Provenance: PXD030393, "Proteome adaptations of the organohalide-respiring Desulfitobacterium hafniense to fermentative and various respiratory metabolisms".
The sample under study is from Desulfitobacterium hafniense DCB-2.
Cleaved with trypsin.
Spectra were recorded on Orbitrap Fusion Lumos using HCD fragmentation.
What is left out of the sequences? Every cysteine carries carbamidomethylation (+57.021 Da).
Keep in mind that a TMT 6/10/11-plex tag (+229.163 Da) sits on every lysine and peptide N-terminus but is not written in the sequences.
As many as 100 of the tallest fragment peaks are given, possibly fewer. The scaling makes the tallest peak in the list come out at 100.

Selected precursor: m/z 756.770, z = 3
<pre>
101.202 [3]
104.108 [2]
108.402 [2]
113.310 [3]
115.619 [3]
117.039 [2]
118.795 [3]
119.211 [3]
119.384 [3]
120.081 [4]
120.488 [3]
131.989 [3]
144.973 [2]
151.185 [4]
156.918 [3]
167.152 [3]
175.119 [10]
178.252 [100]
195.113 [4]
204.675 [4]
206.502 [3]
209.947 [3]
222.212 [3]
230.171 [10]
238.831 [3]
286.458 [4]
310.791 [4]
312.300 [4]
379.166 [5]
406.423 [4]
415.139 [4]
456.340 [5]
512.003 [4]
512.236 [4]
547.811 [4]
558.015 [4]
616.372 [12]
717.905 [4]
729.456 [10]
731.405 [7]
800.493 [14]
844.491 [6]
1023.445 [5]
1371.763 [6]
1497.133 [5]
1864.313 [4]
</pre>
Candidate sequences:
#1 IICLAPPSTEILSALGLDR (prob. 90%)
Modifications: only the fixed ones
Bonds covered: 8 of 18
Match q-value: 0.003
Fragment assignments: 800.493 [b5], 616.372 [b3], 729.456 [b4], 175.119 [y1], 230.171 [tag ion], 731.405 [y7], 844.491 [y8], 1371.763 [y13], 456.340 [b2], 512.236 [int. PPSTE]